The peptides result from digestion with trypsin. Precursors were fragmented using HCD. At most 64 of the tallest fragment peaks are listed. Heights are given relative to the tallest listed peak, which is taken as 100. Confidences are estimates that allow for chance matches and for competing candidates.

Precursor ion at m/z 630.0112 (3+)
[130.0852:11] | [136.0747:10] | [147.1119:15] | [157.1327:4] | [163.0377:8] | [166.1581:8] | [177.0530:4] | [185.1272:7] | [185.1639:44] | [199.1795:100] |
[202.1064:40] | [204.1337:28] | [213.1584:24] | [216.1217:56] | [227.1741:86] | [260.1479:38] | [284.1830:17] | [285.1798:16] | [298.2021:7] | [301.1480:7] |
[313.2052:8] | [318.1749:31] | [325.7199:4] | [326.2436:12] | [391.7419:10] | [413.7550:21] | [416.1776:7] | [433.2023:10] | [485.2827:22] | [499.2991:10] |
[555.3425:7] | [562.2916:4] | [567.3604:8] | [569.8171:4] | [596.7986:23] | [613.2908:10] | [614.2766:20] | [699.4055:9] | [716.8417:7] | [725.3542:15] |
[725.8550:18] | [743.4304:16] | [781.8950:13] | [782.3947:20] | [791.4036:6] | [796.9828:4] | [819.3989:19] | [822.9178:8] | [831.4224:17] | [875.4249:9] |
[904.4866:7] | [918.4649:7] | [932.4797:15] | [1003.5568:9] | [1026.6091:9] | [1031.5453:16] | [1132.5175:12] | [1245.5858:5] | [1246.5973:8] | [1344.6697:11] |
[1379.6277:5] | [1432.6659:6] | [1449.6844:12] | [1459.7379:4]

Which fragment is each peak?
147.1119 y1 | 204.1337 y2 | 318.1749 y3 | 433.2023 y4 | 596.7986 y10++ | 1449.6844 y13 | 725.3542 y13++ | 781.8950 y14++ | 831.4224 y15++ | 227.1741 b2 | 326.2436 b3 | 130.0852 y1-NH3 | 301.1480 y3-NH3 | 416.1776 y4-NH3 | 613.2908 y6-H2O | 614.2766 y6-NH3 | 1432.6659 y13-NH3 | 716.8417 y13-NH3++ | 822.9178 y15-NH3++ | 199.1795 a2 | 157.1327 IA-CO internal | 185.1272 IA internal | 185.1639 LV-CO internal | 213.1584 LV internal | 562.2916 ERYL internal | 136.0747 Imm-Y | 725.8550 y13++ 13C | 782.3947 y14++ 13C

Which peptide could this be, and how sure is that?
ILVIAADERYLPTDNGK
Match confidence: very strong